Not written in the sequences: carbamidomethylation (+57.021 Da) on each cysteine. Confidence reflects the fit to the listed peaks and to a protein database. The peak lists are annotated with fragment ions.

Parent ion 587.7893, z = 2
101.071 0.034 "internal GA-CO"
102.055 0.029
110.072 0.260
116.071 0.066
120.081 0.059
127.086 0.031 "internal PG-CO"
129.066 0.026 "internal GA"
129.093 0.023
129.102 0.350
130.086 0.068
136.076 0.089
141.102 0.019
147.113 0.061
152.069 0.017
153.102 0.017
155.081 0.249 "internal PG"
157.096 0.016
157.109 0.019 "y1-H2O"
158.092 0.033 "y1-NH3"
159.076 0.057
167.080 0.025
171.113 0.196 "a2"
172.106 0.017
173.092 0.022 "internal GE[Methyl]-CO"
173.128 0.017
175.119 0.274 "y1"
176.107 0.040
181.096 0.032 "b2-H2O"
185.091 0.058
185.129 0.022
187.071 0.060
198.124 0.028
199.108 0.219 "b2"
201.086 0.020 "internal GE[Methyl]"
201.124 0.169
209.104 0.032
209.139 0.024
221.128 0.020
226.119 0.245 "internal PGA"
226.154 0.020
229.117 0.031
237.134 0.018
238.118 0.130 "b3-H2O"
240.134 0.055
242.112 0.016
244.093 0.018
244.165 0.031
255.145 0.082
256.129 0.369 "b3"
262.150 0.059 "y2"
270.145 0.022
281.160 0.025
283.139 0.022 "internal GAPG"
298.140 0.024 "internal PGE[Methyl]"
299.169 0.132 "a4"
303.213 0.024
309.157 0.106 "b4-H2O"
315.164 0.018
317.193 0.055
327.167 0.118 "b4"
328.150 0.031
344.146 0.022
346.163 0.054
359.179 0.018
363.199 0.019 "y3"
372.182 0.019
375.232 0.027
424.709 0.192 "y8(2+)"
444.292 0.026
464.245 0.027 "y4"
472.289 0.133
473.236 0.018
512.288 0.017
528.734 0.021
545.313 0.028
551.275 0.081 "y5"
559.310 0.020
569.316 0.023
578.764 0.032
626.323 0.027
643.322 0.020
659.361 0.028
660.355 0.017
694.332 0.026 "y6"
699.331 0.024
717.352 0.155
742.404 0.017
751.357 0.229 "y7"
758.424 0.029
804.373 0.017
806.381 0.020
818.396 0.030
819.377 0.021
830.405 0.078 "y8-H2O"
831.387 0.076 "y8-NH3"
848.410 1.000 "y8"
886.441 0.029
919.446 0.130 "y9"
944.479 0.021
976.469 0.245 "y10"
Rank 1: TPGAPGE[Methyl]STTSR
Estimated confidence: 90%
Runners-up: none close
Mods: methylation on E7 | Chemical formula: C47H79N15O20 | Explained intensity: 60% | Cleavages seen: 10 of 11 | From protein: Mitochondrial phosphate carrier protein (NCU05390, Q1K8S4) | Precursor neutral mass: 1173.564 Da | Residues whose order the peaks leave open: T1-P2

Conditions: The sample under study is from Neurospora crassa. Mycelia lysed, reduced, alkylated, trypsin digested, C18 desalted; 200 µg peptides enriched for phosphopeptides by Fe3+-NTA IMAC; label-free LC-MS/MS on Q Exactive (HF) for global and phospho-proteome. Sample conditions: strain: FGSC 2489; genotype: wild type; medium: Vogel's salts, pre-grown on 2% sucrose; treatment: glucomannodextrins; dose: 2 mM; time: 2 minute. Enzymatic digestion was performed using trypsin.